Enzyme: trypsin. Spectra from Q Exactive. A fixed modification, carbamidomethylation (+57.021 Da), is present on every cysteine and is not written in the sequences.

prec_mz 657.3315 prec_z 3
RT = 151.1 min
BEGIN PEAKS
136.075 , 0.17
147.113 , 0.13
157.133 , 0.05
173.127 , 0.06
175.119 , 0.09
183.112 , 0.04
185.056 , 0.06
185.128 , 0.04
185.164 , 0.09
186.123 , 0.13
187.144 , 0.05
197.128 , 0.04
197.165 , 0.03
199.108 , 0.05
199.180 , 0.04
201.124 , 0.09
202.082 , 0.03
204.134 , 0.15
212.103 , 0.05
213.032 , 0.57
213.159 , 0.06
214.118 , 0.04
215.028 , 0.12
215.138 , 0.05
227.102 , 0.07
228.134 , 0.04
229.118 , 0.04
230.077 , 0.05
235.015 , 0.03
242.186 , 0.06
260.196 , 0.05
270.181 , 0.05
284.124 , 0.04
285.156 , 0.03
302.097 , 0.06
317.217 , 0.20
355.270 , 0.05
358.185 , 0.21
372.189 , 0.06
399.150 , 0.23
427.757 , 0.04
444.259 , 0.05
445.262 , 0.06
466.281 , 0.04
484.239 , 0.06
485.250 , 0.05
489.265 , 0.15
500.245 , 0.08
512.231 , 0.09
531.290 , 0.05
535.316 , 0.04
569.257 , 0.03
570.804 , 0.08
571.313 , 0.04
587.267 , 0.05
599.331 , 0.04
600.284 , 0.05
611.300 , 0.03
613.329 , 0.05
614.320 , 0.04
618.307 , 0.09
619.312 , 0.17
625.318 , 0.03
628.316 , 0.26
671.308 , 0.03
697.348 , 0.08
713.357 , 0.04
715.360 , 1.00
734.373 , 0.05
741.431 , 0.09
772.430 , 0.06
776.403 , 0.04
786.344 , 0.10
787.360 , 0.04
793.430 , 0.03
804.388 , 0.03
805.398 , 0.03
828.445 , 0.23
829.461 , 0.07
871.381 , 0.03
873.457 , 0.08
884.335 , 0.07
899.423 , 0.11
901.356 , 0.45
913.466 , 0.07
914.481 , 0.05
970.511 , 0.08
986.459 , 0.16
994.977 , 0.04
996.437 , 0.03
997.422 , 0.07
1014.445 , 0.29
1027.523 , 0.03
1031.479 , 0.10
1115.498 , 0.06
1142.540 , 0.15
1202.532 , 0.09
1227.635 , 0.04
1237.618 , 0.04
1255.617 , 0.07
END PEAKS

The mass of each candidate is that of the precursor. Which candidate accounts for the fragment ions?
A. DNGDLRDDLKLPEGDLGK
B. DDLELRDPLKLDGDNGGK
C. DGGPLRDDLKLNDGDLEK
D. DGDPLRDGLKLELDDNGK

Pick A, DNGDLRDDLKLPEGDLGK.

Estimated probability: 0.99
Ions assigned:
y_7	715.36
b_8	901.36
b_9	1014.45
b_11++	628.32
PEGD internal	399.15
y_8	828.45
y_7++	358.19
y_3	317.22
b_11-H2O++	619.31
y_5	489.27
y_2	204.13
b_10	1142.54
y_1	147.11
y_2-H2O	186.12
DL-CO internal	201.12
y_6	618.31
PEGDL internal	512.23
y_7-H2O	697.35
DLRD internal	500.25
PE internal	227.10
b_8-NH3	884.34
b_11	1255.62
b_9-NH3	997.42
LK internal	242.19
EGD internal	302.10
b_2	230.08
PE-CO internal	199.11
LKL internal	355.27
a_11	1227.64
PEG internal	284.12
b_11-H2O	1237.62
DL internal	229.12
y_10++	535.32
PEGDLG internal	569.26
a_2	202.08
b_6	671.31
b_9-H2O	996.44